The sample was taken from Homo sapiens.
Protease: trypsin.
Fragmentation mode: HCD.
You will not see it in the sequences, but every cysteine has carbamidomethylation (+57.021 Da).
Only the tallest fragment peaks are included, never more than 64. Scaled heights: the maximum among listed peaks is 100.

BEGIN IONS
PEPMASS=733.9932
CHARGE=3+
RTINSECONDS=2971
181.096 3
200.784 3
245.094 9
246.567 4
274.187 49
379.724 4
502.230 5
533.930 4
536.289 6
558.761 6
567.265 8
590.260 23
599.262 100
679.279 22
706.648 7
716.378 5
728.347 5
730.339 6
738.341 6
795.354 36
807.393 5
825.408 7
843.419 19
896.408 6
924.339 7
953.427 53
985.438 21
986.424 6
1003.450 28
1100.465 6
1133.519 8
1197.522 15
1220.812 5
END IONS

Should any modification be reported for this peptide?
Yes, report oxidation on M10.

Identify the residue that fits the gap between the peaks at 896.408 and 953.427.
Subtraction gives 57.019, which matches the residue mass of glycine (G) (57.021).

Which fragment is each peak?
int PM[Oxidation] 245.094
y_2 274.187
b_8^2 502.230
y_11-CH4SO^2 567.265
y_11-H2O^2 590.260
y_11^2 599.262
y_12^2 679.279
b_6 730.339
y_6 738.341
y_7 795.354
b_7-H2O 825.408
b_7 843.419
y_8 896.408
y_9 953.427
y_17^2 985.438
b_8-NH3 986.424
b_8 1003.450
y_10 1100.465
y_11-CH4SO 1133.519
y_11 1197.522

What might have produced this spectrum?
ETNKQELCPM[Oxidation]GTGSDFDVR
Conf.: 99%

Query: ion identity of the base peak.
Peak m/z 599.262 -> y_11^2: the last 11 residues (PMGTGSDFDVR), charge 2+.

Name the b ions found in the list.
b6, b7 and b8.